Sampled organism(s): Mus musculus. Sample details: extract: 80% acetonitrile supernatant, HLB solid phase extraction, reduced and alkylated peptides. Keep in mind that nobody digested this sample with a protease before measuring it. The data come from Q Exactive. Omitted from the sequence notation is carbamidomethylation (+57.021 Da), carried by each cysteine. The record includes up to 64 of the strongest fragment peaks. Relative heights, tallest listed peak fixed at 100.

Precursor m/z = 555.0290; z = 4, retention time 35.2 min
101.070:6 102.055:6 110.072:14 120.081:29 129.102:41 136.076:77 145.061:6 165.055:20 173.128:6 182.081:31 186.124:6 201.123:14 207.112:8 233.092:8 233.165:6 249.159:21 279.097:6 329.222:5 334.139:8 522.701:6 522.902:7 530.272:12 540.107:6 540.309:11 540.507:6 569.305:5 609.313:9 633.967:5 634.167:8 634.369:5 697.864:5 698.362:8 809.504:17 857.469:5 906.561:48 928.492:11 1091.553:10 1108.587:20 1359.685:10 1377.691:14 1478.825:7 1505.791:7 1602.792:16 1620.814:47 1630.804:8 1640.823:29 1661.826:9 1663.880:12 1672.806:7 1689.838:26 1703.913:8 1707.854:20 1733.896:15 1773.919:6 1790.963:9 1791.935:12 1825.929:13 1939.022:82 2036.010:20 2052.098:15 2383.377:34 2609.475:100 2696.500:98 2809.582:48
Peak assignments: 101.07 imm(Q), 102.06 a1, 136.08 imm(Y), 182.08 y1, 279.10 y2-17, 530.27 b4, 857.47 b7, 928.49 b8, 1091.55 b9, 1359.69 b12-18, 1377.69 b12, 1505.79 b13, 1602.79 b14-18, 1620.81 b14, 1733.90 b15, 2036.01 b18
Interpretation: ERIMKAQAYQTGKDISTNY (confidence 0.99)
Calculated monoisotopic mass: 2216.0896 Da; Mass error: -1.2 ppm; Share of listed intensity explained: 25%; Cleavages seen: 9 of 18; From protein: Endoplasmin (Hsp90b1, P08113); Species: Mus musculus; Order not fixed by the main ion series: E1-M4, K5-Q7, Q10-G12, S16-N18